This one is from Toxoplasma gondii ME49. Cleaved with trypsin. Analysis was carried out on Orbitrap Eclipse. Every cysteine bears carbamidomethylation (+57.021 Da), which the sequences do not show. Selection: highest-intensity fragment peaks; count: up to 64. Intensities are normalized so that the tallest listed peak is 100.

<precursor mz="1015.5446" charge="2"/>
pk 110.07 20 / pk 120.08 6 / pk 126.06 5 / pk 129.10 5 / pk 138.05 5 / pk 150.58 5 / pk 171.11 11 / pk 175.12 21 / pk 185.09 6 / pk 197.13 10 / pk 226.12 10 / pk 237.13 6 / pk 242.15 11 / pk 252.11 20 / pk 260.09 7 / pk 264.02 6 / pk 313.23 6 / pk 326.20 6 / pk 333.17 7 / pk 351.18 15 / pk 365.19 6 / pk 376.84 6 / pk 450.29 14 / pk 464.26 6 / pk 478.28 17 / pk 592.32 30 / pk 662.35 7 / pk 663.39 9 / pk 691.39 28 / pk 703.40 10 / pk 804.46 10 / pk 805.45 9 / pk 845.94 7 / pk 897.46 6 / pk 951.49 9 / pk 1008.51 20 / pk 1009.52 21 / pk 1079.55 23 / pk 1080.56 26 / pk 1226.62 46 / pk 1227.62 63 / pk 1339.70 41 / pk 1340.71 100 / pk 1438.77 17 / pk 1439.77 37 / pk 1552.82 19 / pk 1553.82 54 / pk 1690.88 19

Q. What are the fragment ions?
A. 175.12 is y1 +R, 662.35 is y6, 951.49 is y9 +FAA, 1008.51 is y10 +G, 1079.55 is y11 +A, 1226.62 is y12 +F, 1339.70 is y13 +I, 1438.77 is y14 +V, 1552.82 is y15 +N, 171.11 is b2 +IG, 242.15 is b3 +A, 478.28 is b5 +VH, 592.32 is b6 +N, 691.39 is b7 +V, 804.46 is b8 +I, 663.39 is a7, 351.18 is VHN internal, 365.19 is GAVH internal, 464.26 is HNVI internal, 110.07 is imm(H), 120.08 is imm(F), 1009.52 is y10 isotope, 1080.56 is y11 isotope, 1227.62 is y12 isotope

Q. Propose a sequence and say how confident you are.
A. IGAVHNVIFAGFAASSLAER
Posterior probability: 99%
Other possibilities: none close

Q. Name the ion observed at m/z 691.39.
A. For m/z 691.39, the assignment is b7: the first 7 residues (IGAVHNV), charge 1+.

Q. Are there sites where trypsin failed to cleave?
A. No, none.

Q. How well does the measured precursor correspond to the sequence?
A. The theoretical m/z is 1015.5445, which gives an error of +0.1 ppm.

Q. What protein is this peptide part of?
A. Acetyl-coenzyme A synthetase (TGME49_266640, A0A125YT21), residues 212 to 231.